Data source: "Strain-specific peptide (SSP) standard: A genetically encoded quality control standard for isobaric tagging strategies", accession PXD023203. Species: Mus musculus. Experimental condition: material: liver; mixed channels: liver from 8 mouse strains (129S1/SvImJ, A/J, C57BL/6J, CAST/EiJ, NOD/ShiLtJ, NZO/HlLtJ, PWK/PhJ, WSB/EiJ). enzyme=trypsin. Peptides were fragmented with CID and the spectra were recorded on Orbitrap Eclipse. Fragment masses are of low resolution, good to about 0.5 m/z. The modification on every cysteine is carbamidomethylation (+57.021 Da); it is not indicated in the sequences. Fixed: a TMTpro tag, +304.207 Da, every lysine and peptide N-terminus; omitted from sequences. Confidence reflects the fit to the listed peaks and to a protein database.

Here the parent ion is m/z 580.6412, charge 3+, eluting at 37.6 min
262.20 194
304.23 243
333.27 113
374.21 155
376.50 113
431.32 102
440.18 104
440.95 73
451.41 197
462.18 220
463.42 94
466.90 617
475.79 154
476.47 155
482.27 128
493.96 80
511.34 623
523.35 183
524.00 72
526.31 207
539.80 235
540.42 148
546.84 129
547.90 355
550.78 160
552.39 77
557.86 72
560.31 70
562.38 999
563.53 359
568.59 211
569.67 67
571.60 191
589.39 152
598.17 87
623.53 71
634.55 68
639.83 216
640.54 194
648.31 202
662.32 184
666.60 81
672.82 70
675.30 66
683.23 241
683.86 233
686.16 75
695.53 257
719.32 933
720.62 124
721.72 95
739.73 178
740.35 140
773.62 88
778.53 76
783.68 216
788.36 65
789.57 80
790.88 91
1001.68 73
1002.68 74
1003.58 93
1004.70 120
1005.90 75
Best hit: STGDITAAGVTEASR [confident, 99%]
Calculated monoisotopic mass: 1738.9022 Da | Intensity explained: 38% | Protein: Tight junction protein 2 (Tjp2, Q9Z0U1) | Protein positions: 441-455 | Taxon: Mus musculus | Precursor neutral mass: 1738.902 Da
Fragment matches:
* 262.20 = y2
* 333.27 = y3
* 431.32 = y9²⁺
* 462.18 = y4
* 466.90 = b7-H2O²⁺
* 475.79 = b7²⁺
* 511.34 = b8²⁺
* 539.80 = b9²⁺
* 589.39 = b10²⁺
* 639.83 = b11²⁺
* 662.32 = y6
* 695.53 = b12-H2O²⁺
* 719.32 = y7
* 778.53 = b5
* 783.68 = b14²⁺
* 1003.58 = b8-H2O